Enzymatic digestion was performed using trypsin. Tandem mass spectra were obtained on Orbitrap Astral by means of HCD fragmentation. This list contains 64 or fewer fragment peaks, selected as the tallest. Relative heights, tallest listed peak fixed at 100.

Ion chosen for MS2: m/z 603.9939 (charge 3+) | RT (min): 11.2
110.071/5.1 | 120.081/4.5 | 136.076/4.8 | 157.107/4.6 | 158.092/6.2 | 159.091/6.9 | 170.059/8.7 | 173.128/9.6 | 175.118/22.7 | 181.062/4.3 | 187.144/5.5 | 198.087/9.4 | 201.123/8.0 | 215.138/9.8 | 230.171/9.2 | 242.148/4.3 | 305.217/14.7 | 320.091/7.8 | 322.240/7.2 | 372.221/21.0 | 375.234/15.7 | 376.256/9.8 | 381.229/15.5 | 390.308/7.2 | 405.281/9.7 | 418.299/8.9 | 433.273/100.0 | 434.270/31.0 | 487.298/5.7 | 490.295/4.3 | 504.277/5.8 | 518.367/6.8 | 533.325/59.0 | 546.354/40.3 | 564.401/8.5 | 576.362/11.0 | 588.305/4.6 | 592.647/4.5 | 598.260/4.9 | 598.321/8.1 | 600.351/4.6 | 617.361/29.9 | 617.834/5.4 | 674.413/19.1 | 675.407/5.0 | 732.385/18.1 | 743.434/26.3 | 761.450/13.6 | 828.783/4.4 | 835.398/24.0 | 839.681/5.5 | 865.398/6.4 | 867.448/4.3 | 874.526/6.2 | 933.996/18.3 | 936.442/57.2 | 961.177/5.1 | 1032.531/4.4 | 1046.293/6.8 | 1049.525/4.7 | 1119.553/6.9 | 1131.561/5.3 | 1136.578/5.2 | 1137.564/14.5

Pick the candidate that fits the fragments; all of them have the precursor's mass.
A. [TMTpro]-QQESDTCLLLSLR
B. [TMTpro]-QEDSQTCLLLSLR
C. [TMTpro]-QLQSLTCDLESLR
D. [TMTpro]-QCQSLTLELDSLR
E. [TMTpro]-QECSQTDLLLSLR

C, namely [TMTpro]-QLQSLTCDLESLR. A count of matched b and y ions gives 3 for A, 3 for B, 13 for C, 4 for D and 3 for E.

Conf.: 99%
Peak labels:
b1 433.273
y8 936.442
b2 546.354
y5 617.361
b4-H2O 743.434
y7 835.398
y1 175.118
b3 674.413
y6 732.385
y3 375.234
b4 761.450
internal LT 215.138
a1 405.281
internal SL-CO 173.128
precursor-NH3+++ 598.321
internal SL 201.123
internal TCD 320.091
a2 518.367
b5 874.526
y1-NH3 158.092
y4 504.277
internal LT-CO 187.144
y9 1049.525
y1-H2O 157.107
internal LQ 242.148